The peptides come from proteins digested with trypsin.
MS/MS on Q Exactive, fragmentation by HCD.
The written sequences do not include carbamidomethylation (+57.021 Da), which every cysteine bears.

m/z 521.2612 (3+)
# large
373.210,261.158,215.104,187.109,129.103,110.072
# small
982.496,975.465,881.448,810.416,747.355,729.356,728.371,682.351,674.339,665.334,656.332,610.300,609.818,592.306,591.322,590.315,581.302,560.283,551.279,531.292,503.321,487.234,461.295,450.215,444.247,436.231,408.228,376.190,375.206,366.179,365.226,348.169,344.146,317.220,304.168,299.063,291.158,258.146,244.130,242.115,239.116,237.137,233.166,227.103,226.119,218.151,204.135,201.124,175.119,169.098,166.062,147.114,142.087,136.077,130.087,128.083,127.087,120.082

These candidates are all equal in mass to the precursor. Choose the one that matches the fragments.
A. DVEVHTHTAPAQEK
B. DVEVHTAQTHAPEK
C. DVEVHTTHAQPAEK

Candidate B, DVEVHTAQTHAPEK.

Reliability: 99%
Fragment assignments: {"y1": 147.11, "y3": 373.21, "y3 2+": 187.11, "y4": 444.25, "y5": 581.30, "y5 2+": 291.16, "y6": 682.35, "y7": 810.42, "y8": 881.45, "y9": 982.50, "y10 2+": 560.28, "y11 2+": 609.82, "y12 2+": 674.34, "b2": 215.10, "b3": 344.15, "y1-H2O": 129.10, "y1-NH3": 130.09, "y2-H2O": 258.15, "y6-NH3": 665.33, "y10-H2O 2+": 551.28, "AP internal": 169.10, "PE internal": 227.10, "VH internal": 237.14, "HT internal": 239.12, "EVH-H2O internal": 348.17, "EVH internal": 366.18, "H immonium": 110.07}